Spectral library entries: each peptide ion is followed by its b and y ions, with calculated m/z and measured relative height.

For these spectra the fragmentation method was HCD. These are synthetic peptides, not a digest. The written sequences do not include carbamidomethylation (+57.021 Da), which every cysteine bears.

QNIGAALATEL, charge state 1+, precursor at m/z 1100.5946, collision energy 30
840.46/11.8 "b9"
739.41/32.3 "b8"
668.37/55.9 "b7"
555.29/100.0 "b6"
546.31/11.8 "y5"
484.25/44.1 "b5"
413.21/23.5 "b4"
362.19/14.7 "y3"
356.19/85.3 "b3"
243.11/70.6 "b2"

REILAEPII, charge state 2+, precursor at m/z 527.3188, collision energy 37
922.54/5.0 "b8"
809.45/4.0 "b7"
712.40/100.0 "b6"
583.36/22.0 "b5"
512.32/11.0 "b4"
399.24/3.0 "b3"
342.24/4.0 "y3"
292.18/2.0 "b5(2+)"
245.19/2.0 "y2"
132.10/7.0 "y1"

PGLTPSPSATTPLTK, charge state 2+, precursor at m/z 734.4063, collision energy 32
1370.75/3.0 "y14"
1313.73/2.0 "y13"
1220.65/2.0 "b13"
1200.65/12.0 "y12"
1099.60/100.0 "y11"
1010.52/4.0 "b11"
1002.55/10.0 "y10"
915.51/29.0 "y9"
909.47/1.0 "b10"
818.46/3.0 "y8"
731.43/4.0 "y7"
660.39/6.0 "y6"
600.83/8.0 "y12(2+)"
559.34/6.0 "y5"
553.30/4.0 "b6"
550.30/9.0 "y11(2+)"
501.78/2.0 "y10(2+)"
466.27/2.0 "b5"
458.30/27.0 "y4"
369.21/33.0 "b4"
361.24/1.0 "y3"
268.17/45.0 "b3"
248.16/11.0 "y2"
155.08/35.0 "b2"
147.11/4.0 "y1"

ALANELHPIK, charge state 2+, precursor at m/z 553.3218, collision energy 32
1034.60/3.0 "y9"
959.53/2.0 "b9"
921.52/100.0 "y8"
850.48/43.0 "y7"
846.45/2.0 "b8"
749.39/11.0 "b7"
736.44/17.0 "y6"
612.34/3.0 "b6"
607.39/17.0 "y5"
517.80/13.0 "y9(2+)"
499.25/6.0 "b5"
494.31/20.0 "y4"
461.26/26.0 "y8(2+)"
425.74/8.0 "y7(2+)"
370.21/2.0 "b4"
357.25/63.0 "y3"
260.20/6.0 "y2"
256.17/10.0 "b3"
185.13/75.0 "b2"
147.11/18.0 "y1"

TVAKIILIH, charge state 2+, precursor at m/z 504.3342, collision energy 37
807.55/8.0 "y7"
739.51/5.0 "b7"
736.51/3.0 "y6"
626.42/11.0 "b6"
608.41/12.0 "y5"
513.34/11.0 "b5"
495.33/17.0 "y4"
453.81/1.0 "y8(2+)"
404.28/3.0 "y7(2+)"
400.26/4.0 "b4"
382.24/12.0 "y3"
368.76/4.0 "y6(2+)"
272.16/4.0 "b3"
269.16/20.0 "y2"
201.12/25.0 "b2"
156.08/100.0 "y1"

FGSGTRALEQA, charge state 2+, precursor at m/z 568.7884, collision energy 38
1047.52/7.0 "b10"
989.50/77.0 "y10"
932.48/58.0 "y9"
919.46/100.0 "b9"
845.45/28.0 "y8"
790.42/45.0 "b8"
788.43/7.0 "y7"
687.38/20.0 "y6"
677.34/20.0 "b7"
606.30/21.0 "b6"
339.17/7.0 "b7(2+)"
292.13/10.0 "b3"
218.11/23.0 "y2"
205.10/75.0 "b2"

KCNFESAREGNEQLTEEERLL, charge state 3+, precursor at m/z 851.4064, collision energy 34
1430.71/5.3 "y12"
1259.65/1.8 "y10"
1212.56/100.0 "y20(2+)"
1132.54/71.9 "y19(2+)"
1130.61/12.3 "y9"
1075.52/36.8 "y18(2+)"
1001.99/38.6 "y17(2+)"
993.46/10.5 "b8"
937.47/49.1 "y16(2+)"
893.95/12.3 "y15(2+)"
889.46/61.4 "y7"
882.90/3.5 "b15(2+)"
858.43/7.0 "y14(2+)"
832.38/7.0 "b14(2+)"
788.41/26.3 "y6"
775.84/14.0 "b13(2+)"
711.81/10.5 "b12(2+)"
679.29/5.3 "b5"
659.37/35.1 "y5"
647.29/7.0 "b11(2+)"
550.24/3.5 "b4"
530.33/54.4 "y4"
497.23/1.8 "b8(2+)"
445.23/1.8 "y7(2+)"
403.18/7.0 "b3"
401.29/31.6 "y3"
289.13/36.8 "b2"
245.19/7.0 "y2"
132.10/3.5 "y1"

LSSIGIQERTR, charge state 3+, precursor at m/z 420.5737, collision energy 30
859.47/3.0 "y7"
689.37/2.0 "y5"
573.81/100.0 "y10(2+)"
530.30/79.0 "y9(2+)"
486.78/16.0 "y8(2+)"
432.27/3.0 "y3"
430.24/33.0 "y7(2+)"
401.73/2.0 "y6(2+)"
276.17/2.0 "y2"
216.64/2.0 "y3(2+)"
201.12/8.0 "b2"
175.12/5.0 "y1"